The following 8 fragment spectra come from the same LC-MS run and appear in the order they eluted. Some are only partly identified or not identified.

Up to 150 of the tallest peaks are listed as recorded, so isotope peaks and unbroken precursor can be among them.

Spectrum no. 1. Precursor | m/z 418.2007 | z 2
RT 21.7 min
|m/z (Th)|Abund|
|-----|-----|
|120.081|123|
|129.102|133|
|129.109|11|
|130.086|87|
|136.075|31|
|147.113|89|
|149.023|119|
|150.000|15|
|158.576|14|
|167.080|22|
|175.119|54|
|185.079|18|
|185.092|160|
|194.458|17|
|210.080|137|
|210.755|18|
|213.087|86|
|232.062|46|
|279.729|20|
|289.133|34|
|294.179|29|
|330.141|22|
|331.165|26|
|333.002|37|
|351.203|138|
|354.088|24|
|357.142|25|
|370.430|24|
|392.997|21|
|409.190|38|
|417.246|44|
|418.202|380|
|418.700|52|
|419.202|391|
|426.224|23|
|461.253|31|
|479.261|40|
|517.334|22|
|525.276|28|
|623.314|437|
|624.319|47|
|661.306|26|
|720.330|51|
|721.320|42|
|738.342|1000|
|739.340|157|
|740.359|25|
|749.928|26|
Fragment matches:
  147.11 y1 +K
  294.18 y2 +F
  351.20 y3 +G
  479.26 y4 +Q
  623.31 y6 +GS
  738.34 y7 +D
  213.09 b2 +PD
  357.14 b4 +GS
  129.10 y1-H2O
  130.09 y1-NH3
  461.25 y4-H2O
  720.33 y7-H2O
  721.32 y7-NH3
  185.09 a2
  418.20 prec(2+)
  330.14 internal GSQG
  120.08 imm F
  418.70 prec(2+) 13C
  624.32 y6 13C
  739.34 y7 13C
Proposed peptides:
1. PDGSQGFK, probability 99%
PTMs: none
Intensity explained: 70%
Bonds covered: 6 of 7

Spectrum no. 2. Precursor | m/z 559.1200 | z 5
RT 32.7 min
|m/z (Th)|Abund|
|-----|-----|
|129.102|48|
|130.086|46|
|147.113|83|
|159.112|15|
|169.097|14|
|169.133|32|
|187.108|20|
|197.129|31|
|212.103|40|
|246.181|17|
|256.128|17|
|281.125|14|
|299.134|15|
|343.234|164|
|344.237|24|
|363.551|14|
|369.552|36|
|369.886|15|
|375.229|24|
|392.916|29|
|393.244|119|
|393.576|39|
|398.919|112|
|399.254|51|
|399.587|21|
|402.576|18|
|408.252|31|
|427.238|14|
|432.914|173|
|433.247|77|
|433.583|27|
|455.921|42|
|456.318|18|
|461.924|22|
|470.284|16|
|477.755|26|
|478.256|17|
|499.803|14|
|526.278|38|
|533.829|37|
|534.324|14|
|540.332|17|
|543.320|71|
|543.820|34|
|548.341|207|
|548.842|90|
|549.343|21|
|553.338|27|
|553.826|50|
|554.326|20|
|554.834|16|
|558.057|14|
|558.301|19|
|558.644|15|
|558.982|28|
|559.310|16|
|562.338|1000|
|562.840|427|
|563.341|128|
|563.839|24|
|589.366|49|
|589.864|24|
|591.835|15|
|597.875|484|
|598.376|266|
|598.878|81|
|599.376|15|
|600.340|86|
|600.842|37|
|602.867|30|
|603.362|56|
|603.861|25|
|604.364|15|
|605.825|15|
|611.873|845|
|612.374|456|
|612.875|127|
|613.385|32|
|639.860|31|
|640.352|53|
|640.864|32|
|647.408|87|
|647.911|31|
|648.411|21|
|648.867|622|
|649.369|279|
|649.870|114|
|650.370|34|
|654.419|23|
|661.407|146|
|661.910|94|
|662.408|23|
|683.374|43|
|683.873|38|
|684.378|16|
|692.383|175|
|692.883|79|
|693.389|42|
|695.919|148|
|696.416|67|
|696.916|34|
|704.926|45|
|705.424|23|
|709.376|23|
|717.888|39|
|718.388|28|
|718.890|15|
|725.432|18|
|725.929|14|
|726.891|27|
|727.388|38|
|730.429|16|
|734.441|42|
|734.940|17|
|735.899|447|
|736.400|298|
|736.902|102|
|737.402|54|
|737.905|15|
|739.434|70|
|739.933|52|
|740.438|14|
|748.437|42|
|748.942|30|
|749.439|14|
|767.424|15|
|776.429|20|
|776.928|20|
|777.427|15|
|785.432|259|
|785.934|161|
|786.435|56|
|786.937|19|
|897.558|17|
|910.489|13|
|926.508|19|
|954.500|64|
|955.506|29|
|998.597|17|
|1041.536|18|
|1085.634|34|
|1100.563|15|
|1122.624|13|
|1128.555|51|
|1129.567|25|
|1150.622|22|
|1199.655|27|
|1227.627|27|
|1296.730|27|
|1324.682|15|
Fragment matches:
  147.11 y1 +K
  246.18 y2 +V
  343.23 y3 +P
  456.32 y4 +L
  654.42 y6 +PT
  897.56 y8 +SR
  998.60 y9 +T
  499.80 y9(2+)
  1085.63 y10 +S
  543.32 y10(2+)
  600.34 y11(2+) +N
  1296.73 y12 +P
  648.87 y12(2+)
  432.91 y12(3+)
  692.38 y13(2+) +S
  461.92 y13(3+)
  735.90 y14(2+) +S
  785.43 y15(2+) +V
  533.83 b9(2+)
  562.34 b10(2+) +G
  375.23 b10(3+)
  611.87 b11(2+) +V
  408.25 b11(3+)
  661.41 b12(2+) +V
  704.93 b13(2+) +S
  470.28 b13(3+)
  748.44 b14(2+) +S
  129.10 y1-H2O
  130.09 y1-NH3
  639.86 y12-H2O(2+)
  640.35 y12-NH3(2+)
  683.37 y13-H2O(2+)
  726.89 y14-H2O(2+)
  727.39 y14-NH3(2+)
  776.43 y15-H2O(2+)
  553.34 b10-H2O(2+)
  553.83 b10-NH3(2+)
  602.87 b11-H2O(2+)
  603.36 b11-NH3(2+)
  695.92 b13-H2O(2+)
  739.43 b14-H2O(2+)
  159.11 internal VS-CO
  169.10 internal VS-H2O
  169.13 internal PV-CO
  187.11 internal VS
  197.13 internal PV
  212.10 internal PN
  281.13 internal SPN-H2O
  299.13 internal SPN
  344.24 y3 13C
  433.25 y12(3+) 13C
  433.58 y12(3+) 13C2
  543.82 y10(2+) 13C
  554.33 b10-NH3(2+) 13C
  562.84 b10(2+) 13C
  563.34 b10(2+) 13C2
  563.84 b10(2+) 13C3
  600.84 y11(2+) 13C
  603.86 b11-NH3(2+) 13C
  604.36 b11-NH3(2+) 13C2
  612.37 b11(2+) 13C
  612.88 b11(2+) 13C2
  649.37 y12(2+) 13C
  649.87 y12(2+) 13C2
  650.37 y12(2+) 13C3
  661.91 b12(2+) 13C
  662.41 b12(2+) 13C2
  683.87 y13-H2O(2+) 13C
  684.38 y13-H2O(2+) 13C2
  692.88 y13(2+) 13C
  693.39 y13(2+) 13C2
  696.42 b13-H2O(2+) 13C
  696.92 b13-H2O(2+) 13C2
  705.42 b13(2+) 13C
  736.40 y14(2+) 13C
  736.90 y14(2+) 13C2
  737.40 y14(2+) 13C3
  739.93 b14-H2O(2+) 13C
  740.44 b14-H2O(2+) 13C2
  748.94 b14(2+) 13C
  749.44 b14(2+) 13C2
  776.93 y15-H2O(2+) 13C
  777.43 y15-H2O(2+) 13C2
  785.93 y15(2+) 13C
  786.44 y15(2+) 13C2
  786.94 y15(2+) 13C3
Proposed peptides:
1. RILKRPTSNGVVSSPNSTSRPTLPVK, probability 90%
PTMs: none
Intensity explained: 75%
Bonds covered: 15 of 25

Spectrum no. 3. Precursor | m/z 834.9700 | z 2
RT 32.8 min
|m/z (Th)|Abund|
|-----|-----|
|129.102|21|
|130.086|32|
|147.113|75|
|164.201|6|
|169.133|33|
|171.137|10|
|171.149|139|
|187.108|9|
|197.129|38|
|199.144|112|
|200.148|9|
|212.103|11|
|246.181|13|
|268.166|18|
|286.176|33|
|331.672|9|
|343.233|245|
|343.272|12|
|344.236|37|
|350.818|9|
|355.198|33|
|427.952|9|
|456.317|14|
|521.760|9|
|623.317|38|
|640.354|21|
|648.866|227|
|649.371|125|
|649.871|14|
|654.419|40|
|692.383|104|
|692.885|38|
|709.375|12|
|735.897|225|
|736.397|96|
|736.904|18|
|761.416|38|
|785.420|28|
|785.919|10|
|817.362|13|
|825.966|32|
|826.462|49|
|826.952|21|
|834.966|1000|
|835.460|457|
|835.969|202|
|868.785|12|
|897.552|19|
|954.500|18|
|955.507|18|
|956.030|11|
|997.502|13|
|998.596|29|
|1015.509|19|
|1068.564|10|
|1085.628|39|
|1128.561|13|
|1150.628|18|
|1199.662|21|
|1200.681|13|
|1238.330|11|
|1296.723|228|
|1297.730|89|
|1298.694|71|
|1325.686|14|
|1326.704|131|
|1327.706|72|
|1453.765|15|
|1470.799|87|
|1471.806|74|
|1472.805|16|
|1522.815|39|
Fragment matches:
  147.11 y1 +K
  246.18 y2 +V
  343.23 y3 +P
  456.32 y4 +L
  654.42 y6 +PT
  897.55 y8 +SR
  998.60 y9 +T
  1085.63 y10 +S
  1199.66 y11 +N
  1296.72 y12 +P
  648.87 y12(2+)
  692.38 y13(2+) +S
  1470.80 y14 +S
  735.90 y14(2+)
  199.14 b2 +VV
  286.18 b3 +S
  1015.51 b10
  1326.70 b13 +PTL
  1522.82 b15 +PV
  129.10 y1-H2O
  130.09 y1-NH3
  640.35 y12-NH3(2+)
  1453.77 y14-NH3
  268.17 b3-H2O
  355.20 b4-H2O
  997.50 b10-H2O
  171.15 a2
  825.97 prec-H2O(2+)
  826.46 prec-NH3(2+)
  834.97 prec(2+)
  169.13 internal PV-CO
  187.11 internal VS
  197.13 internal PV
  212.10 internal PN
  200.15 b2 13C
  344.24 y3 13C
  649.37 y12(2+) 13C
  649.87 y12(2+) 13C2
  692.89 y13(2+) 13C
  736.40 y14(2+) 13C
  736.90 y14(2+) 13C2
  835.46 prec(2+) 13C
  835.97 prec(2+) 13C2
  1297.73 y12 13C
  1327.71 b13 13C
  1471.81 y14 13C
  1472.81 y14 13C2
Proposed peptides:
1. VVSSPNSTSRPTLPVK, probability 99%
PTMs: none
Intensity explained: 91%
Bonds covered: 12 of 15

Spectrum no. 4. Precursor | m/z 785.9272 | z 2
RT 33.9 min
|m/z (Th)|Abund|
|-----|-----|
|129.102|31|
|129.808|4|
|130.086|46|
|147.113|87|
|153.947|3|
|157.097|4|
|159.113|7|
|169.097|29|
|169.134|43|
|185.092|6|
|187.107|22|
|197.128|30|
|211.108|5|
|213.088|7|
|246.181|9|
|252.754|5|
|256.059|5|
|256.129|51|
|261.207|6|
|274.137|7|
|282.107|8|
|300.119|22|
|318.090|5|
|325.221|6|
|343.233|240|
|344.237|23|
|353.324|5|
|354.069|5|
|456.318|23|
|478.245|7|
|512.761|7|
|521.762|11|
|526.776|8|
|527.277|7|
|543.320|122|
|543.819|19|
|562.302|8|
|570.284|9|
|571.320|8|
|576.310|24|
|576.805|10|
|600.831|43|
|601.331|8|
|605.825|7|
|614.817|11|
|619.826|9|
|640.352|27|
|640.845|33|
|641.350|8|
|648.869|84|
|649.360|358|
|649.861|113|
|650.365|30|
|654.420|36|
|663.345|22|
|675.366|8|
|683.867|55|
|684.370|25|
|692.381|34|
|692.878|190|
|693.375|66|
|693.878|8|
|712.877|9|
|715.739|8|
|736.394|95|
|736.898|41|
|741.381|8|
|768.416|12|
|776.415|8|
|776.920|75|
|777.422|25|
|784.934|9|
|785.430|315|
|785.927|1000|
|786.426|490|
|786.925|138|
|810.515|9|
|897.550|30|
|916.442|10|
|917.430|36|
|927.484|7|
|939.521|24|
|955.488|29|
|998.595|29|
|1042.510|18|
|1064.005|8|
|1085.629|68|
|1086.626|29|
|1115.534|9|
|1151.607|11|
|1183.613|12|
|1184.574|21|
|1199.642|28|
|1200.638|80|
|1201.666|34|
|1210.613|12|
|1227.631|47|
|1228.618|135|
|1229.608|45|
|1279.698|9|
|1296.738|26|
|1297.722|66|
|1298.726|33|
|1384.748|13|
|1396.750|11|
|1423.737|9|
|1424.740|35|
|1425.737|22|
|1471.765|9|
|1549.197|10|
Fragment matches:
  147.11 y1 +K
  246.18 y2 +V
  343.23 y3 +P
  456.32 y4 +L
  654.42 y6 +PT
  810.52 y7 +R
  897.55 y8 +S
  998.60 y9 +T
  1085.63 y10 +S
  543.32 y10(2+)
  1200.64 y11 +N(+0.98)
  600.83 y11(2+)
  1297.72 y12 +P
  649.36 y12(2+)
  1384.75 y13 +S
  692.88 y13(2+)
  1471.77 y14 +S
  736.39 y14(2+)
  187.11 b2 +VS
  274.14 b3 +S
  917.43 b9
  1115.53 b11 +PT
  1228.62 b12 +L
  614.82 b12(2+)
  663.35 b13(2+) +P
  1424.74 b14 +V
  712.88 b14(2+)
  129.10 y1-H2O
  130.09 y1-NH3
  325.22 y3-H2O
  1183.61 y11-NH3
  1279.70 y12-H2O
  640.35 y12-H2O(2+)
  640.85 y12-NH3(2+)
  683.87 y13-H2O(2+)
  169.10 b2-H2O
  256.13 b3-H2O
  1210.61 b12-H2O
  159.11 a2
  1396.75 a14
  776.92 prec-H2O(2+)
  785.93 prec(2+)
  157.10 internal SP-CO
  169.13 internal PV-CO
  185.09 internal SP
  197.13 internal PV
  213.09 internal PN(+0.98)
  282.11 internal SPN(+0.98)-H2O
  300.12 internal SPN(+0.98)
  344.24 y3 13C
  543.82 y10(2+) 13C
  601.33 y11(2+) 13C
  641.35 y12-NH3(2+) 13C
  649.86 y12(2+) 13C
  650.37 y12(2+) 13C2
  684.37 y13-H2O(2+) 13C
  693.38 y13(2+) 13C
  693.88 y13(2+) 13C2
  736.90 y14(2+) 13C
  777.42 prec-H2O(2+) 13C
  786.43 prec(2+) 13C
  786.93 prec(2+) 13C2
  1086.63 y10 13C
  1298.73 y12 13C
  1425.74 b14 13C
Proposed peptides:
1. VSSPN(+0.98)STSRPTLPVK, probability 99%
PTMs: deamidation on N5
Intensity explained: 82%
Bonds covered: 13 of 14

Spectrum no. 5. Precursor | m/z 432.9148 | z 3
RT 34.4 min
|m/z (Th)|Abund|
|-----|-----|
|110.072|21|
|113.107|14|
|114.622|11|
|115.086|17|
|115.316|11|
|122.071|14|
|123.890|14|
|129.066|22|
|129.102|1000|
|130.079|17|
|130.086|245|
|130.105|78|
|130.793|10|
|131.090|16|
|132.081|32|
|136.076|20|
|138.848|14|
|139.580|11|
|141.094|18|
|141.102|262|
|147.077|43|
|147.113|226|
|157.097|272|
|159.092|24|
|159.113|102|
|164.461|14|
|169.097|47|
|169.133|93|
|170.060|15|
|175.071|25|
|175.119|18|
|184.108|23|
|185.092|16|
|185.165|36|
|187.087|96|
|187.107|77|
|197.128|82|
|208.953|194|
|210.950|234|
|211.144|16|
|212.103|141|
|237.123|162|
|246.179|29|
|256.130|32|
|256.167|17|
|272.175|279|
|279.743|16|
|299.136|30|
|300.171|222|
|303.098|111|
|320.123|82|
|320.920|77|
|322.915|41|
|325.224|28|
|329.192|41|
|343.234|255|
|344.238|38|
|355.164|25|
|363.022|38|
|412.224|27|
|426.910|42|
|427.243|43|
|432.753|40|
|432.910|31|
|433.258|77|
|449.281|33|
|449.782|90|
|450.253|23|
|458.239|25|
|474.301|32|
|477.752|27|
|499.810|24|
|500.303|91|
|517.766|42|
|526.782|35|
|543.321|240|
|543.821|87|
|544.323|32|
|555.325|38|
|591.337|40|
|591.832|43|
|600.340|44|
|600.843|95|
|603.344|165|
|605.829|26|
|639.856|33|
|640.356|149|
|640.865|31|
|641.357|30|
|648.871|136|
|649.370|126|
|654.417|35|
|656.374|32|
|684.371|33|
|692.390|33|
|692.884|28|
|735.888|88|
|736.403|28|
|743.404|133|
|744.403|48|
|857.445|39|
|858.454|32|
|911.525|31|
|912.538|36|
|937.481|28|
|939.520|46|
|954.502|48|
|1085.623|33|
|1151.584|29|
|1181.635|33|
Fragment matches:
  147.11 y1 +K
  246.18 y2 +V
  343.23 y3 +P
  654.42 y6 +PTL
  449.28 y8(2+) +SR
  499.81 y9(2+) +T
  1085.62 y10 +S
  543.32 y10(2+)
  600.34 y11(2+) +N
  212.10 b2 +PN
  299.14 b3 +S
  954.50 b9
  477.75 b9(2+)
  129.10 y1-H2O
  130.09 y1-NH3
  325.22 y3-H2O
  591.34 y11-H2O(2+)
  591.83 y11-NH3(2+)
  937.48 b9-NH3
  517.77 b10-NH3(2+)
  184.11 a2
  426.91 prec-H2O(3+)
  427.24 prec-NH3(3+)
  432.91 prec(3+)
  648.87 prec(2+)
  130.11 y1-H2O 13C
  131.09 y1-NH3 13C
  344.24 y3 13C
  543.82 y10(2+) 13C
  544.32 y10(2+) 13C2
  649.37 prec(2+) 13C
Proposed peptides:
1. PNSTSRPTLPVK, probability 99%
PTMs: none
Intensity explained: 41%
Bonds covered: 8 of 11

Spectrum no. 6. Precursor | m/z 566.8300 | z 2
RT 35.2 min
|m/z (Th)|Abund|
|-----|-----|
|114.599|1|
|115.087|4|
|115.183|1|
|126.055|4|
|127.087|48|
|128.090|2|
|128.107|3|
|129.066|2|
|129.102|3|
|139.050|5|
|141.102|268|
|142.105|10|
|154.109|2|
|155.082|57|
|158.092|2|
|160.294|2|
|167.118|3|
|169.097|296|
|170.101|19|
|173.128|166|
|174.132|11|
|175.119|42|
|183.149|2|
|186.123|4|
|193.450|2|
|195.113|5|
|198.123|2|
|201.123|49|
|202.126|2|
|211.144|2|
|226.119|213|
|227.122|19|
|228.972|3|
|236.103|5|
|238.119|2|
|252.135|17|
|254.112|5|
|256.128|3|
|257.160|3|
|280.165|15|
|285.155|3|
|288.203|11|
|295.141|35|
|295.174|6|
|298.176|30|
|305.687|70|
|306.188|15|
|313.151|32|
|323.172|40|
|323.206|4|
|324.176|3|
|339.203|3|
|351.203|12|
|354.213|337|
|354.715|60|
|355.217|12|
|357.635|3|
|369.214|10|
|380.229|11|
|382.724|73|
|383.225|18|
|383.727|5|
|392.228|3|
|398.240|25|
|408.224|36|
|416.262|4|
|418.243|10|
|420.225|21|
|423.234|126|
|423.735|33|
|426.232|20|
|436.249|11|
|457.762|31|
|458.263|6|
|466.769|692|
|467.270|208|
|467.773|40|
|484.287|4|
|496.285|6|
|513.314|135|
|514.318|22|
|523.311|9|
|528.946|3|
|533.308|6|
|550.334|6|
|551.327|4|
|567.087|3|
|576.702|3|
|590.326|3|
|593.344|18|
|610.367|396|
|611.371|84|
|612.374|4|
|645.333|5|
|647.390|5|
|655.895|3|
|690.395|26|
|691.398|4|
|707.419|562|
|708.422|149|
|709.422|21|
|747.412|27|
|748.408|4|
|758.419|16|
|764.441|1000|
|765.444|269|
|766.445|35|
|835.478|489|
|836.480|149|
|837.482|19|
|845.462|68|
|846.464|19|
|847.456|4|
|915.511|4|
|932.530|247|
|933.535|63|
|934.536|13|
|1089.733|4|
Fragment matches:
  175.12 y1 +R
  288.20 y2 +I
  416.26 y3 +Q
  513.31 y4 +P
  610.37 y5 +P
  305.69 y5(2+)
  707.42 y6 +P
  354.21 y6(2+)
  764.44 y7 +G
  382.72 y7(2+)
  835.48 y8 +A
  418.24 y8(2+)
  932.53 y9 +P
  466.77 y9(2+)
  523.31 y10(2+) +L
  201.12 b2 +SL
  298.18 b3 +P
  369.21 b4 +A
  426.23 b5 +G
  158.09 y1-NH3
  496.29 y4-NH3
  593.34 y5-NH3
  690.40 y6-NH3
  747.41 y7-NH3
  915.51 y9-NH3
  280.17 b3-H2O
  351.20 b4-H2O
  408.22 b5-H2O
  173.13 a2
  398.24 a5
  127.09 internal GP-CO
  129.07 internal AG
  141.10 internal PA-CO
  155.08 internal GP
  167.12 internal PP-CO
  169.10 internal PA
  183.15 internal LP-CO
  195.11 internal PP
  198.12 internal PQ-CO
  211.14 internal LP
  226.12 internal PQ
  252.14 internal GPP
  323.17 internal PPQ
  339.20 internal PQI
  420.23 internal PPPQ
  533.31 internal PPPQI
  128.09 internal GP-CO 13C
  142.11 internal PA-CO 13C
  170.10 internal PA 13C
  174.13 a2 13C
  202.13 b2 13C
  227.12 internal PQ 13C
  306.19 y5(2+) 13C
  324.18 internal PPQ 13C
  354.72 y6(2+) 13C
  355.22 y6(2+) 13C2
  383.23 y7(2+) 13C
  383.73 y7(2+) 13C2
  467.27 y9(2+) 13C
  467.77 y9(2+) 13C2
  514.32 y4 13C
  611.37 y5 13C
  612.37 y5 13C2
  691.40 y6-NH3 13C
  708.42 y6 13C
  709.42 y6 13C2
  765.44 y7 13C
  766.45 y7 13C2
  836.48 y8 13C
  837.48 y8 13C2
  933.54 y9 13C
  934.54 y9 13C2
Proposed peptides:
1. SLPAGPPPQIR, probability 99%
PTMs: none
Intensity explained: 93%
Bonds covered: 10 of 10

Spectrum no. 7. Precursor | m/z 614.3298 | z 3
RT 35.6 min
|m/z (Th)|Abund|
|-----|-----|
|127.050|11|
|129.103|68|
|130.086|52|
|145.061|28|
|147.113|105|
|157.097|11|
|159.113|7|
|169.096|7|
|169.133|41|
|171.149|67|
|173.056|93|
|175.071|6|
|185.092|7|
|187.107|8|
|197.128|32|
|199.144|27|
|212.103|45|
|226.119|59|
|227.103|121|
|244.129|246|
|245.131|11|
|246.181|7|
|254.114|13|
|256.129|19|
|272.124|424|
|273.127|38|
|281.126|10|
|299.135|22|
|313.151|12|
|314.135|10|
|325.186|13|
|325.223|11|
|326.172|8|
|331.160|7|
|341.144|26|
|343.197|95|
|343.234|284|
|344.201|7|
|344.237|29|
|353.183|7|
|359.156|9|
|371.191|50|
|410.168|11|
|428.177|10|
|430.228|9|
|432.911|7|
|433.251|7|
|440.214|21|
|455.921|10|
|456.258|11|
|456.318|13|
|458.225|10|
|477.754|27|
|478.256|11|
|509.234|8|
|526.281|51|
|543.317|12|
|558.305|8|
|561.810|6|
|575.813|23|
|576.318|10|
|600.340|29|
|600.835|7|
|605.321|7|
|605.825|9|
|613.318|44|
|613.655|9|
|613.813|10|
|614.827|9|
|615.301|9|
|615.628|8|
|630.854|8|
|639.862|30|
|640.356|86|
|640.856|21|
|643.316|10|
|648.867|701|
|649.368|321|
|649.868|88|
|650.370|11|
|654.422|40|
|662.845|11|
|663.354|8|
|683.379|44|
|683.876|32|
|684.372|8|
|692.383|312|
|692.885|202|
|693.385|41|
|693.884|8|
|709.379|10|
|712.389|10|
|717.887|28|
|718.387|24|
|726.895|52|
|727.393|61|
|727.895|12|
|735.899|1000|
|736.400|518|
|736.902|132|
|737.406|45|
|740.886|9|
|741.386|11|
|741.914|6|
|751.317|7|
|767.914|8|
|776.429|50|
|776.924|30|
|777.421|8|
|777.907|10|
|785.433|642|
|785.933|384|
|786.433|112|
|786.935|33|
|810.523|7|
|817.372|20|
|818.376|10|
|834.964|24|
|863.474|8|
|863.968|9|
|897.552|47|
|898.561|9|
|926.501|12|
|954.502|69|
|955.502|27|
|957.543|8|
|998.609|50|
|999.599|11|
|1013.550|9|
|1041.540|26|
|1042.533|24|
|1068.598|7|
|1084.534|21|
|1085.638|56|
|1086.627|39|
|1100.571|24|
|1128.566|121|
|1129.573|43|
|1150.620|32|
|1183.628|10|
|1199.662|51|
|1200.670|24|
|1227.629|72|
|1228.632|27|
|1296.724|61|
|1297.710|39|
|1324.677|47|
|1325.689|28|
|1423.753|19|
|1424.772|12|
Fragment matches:
  147.11 y1 +K
  246.18 y2 +V
  343.23 y3 +P
  456.32 y4 +L
  654.42 y6 +PT
  810.52 y7 +R
  897.55 y8 +S
  1085.64 y10 +ST
  543.32 y10(2+)
  600.34 y11(2+) +N
  1296.72 y12 +P
  648.87 y12(2+)
  692.38 y13(2+) +S
  735.90 y14(2+) +S
  785.43 y15(2+) +V
  834.96 y16(2+) +V
  863.47 y17(2+) +G
  173.06 b2 +N(+0.98)G
  272.12 b3 +V
  371.19 b4 +V
  458.23 b5 +S
  129.10 y1-H2O
  130.09 y1-NH3
  325.22 y3-H2O
  1068.60 y10-NH3
  639.86 y12-H2O(2+)
  640.36 y12-NH3(2+)
  683.38 y13-H2O(2+)
  726.90 y14-H2O(2+)
  727.39 y14-NH3(2+)
  776.43 y15-H2O(2+)
  254.11 b3-H2O
  353.18 b4-H2O
  440.21 b5-H2O
  145.06 a2
  244.13 a3
  343.20 a4
  430.23 a5
  157.10 internal GV
  159.11 internal VS-CO
  169.10 internal VS-H2O
  169.13 internal PV-CO
  171.15 internal VV-CO
  175.07 internal SS
  185.09 internal SP
  187.11 internal VS
  197.13 internal PV
  199.14 internal VV
  212.10 internal PN
  281.13 internal SPN-H2O
  299.14 internal SPN
  643.32 internal PNSTSR
  245.13 a3 13C
  273.13 b3 13C
  344.20 a4 13C
  344.24 y3 13C
  640.86 y12-NH3(2+) 13C
  649.37 y12(2+) 13C
  649.87 y12(2+) 13C2
  650.37 y12(2+) 13C3
  683.88 y13-H2O(2+) 13C
  684.37 y13-H2O(2+) 13C2
  692.89 y13(2+) 13C
  693.39 y13(2+) 13C2
  693.88 y13(2+) 13C3
  727.90 y14-NH3(2+) 13C
  736.40 y14(2+) 13C
  736.90 y14(2+) 13C2
  737.41 y14(2+) 13C3
  776.92 y15-H2O(2+) 13C
  777.42 y15-H2O(2+) 13C2
  785.93 y15(2+) 13C
  786.43 y15(2+) 13C2
  786.94 y15(2+) 13C3
  863.97 y17(2+) 13C
  898.56 y8 13C
Proposed peptides:
1. N(+0.98)GVVSSPNSTSRPTLPVK, probability 99%
PTMs: deamidation on N1
Intensity explained: 82%
Bonds covered: 15 of 17

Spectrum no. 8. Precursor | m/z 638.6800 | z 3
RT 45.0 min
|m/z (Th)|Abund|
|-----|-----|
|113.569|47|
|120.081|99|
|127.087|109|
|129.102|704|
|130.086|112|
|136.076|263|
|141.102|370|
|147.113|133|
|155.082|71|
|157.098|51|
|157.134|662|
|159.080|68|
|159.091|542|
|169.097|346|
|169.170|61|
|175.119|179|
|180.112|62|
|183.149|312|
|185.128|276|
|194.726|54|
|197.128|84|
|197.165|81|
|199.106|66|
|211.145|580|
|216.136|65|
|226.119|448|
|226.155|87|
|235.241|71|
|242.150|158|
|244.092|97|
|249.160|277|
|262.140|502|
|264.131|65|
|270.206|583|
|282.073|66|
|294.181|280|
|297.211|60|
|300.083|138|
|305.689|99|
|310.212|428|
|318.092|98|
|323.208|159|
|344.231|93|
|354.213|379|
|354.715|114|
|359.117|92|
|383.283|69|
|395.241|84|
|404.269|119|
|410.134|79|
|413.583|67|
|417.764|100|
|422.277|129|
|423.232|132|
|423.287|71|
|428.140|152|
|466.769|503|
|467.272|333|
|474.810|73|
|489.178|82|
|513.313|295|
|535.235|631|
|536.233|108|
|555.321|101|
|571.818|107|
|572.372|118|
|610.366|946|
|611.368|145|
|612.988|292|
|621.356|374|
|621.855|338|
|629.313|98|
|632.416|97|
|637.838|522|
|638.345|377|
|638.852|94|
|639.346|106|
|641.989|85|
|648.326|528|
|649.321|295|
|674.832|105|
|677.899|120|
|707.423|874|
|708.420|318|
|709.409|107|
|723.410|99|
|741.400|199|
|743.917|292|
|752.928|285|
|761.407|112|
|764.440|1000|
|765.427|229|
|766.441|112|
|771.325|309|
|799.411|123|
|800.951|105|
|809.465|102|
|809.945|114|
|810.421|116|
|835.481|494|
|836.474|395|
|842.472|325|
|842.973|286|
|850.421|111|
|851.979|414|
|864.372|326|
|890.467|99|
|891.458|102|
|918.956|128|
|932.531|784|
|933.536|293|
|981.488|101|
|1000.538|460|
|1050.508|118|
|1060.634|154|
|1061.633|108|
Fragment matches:
  175.12 y1 +R
  513.31 y4 +PQI
  610.37 y5 +P
  305.69 y5(2+)
  707.42 y6 +P
  354.21 y6(2+)
  764.44 y7 +G
  835.48 y8 +A
  932.53 y9 +P
  466.77 y9(2+)
  211.15 b2 +PI
  310.21 b3 +V
  183.15 a2
  226.12 internal PAG
  300.08 internal DDS-H2O
  318.09 internal DDS
  354.72 y6(2+) 13C
  467.27 y9(2+) 13C
  611.37 y5 13C
  708.42 y6 13C
  933.54 y9 13C
Proposed peptides:
1. PIVIQ(+0.98)DDSLPAGPPPQIR, probability 70%
2. PIVIQDDSLPAGPPPQIR at M+1, probability 25%
Deamidation and a 13C precursor both add about 1 Da.

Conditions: The origin of the sample is Homo sapiens. MS2 fragmentation method: HCD.